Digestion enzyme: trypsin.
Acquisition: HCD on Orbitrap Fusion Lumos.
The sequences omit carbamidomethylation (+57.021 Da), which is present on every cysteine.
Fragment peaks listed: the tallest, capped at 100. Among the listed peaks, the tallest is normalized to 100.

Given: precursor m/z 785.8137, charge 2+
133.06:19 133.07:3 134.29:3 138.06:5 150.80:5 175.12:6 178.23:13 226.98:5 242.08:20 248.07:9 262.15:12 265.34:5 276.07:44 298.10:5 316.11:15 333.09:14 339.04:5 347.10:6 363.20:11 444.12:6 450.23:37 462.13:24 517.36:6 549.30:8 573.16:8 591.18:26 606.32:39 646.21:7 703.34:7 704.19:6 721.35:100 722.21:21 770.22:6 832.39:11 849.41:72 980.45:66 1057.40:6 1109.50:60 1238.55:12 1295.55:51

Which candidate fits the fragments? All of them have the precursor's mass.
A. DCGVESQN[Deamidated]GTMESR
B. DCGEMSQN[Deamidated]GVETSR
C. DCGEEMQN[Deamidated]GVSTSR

C, namely DCGEEMQN[Deamidated]GVSTSR.

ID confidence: 0.99
Fragment assignments: 175.12 -> y1, 262.15 -> y2, 363.20 -> y3, 450.23 -> y4, 549.30 -> y5, 606.32 -> y6, 721.35 -> y7, 849.41 -> y8, 980.45 -> y9, 1109.50 -> y10, 1238.55 -> y11, 1295.55 -> y12, 276.07 -> b2, 333.09 -> b3, 462.13 -> b4, 591.18 -> b5, 722.21 -> b6, 703.34 -> y7-18, 832.39 -> y8-17, 444.12 -> b4-18, 573.16 -> b5-18, 704.19 -> b6-18, 248.07 -> a2, 316.11 -> int(GEE), 347.10 -> int(CGE)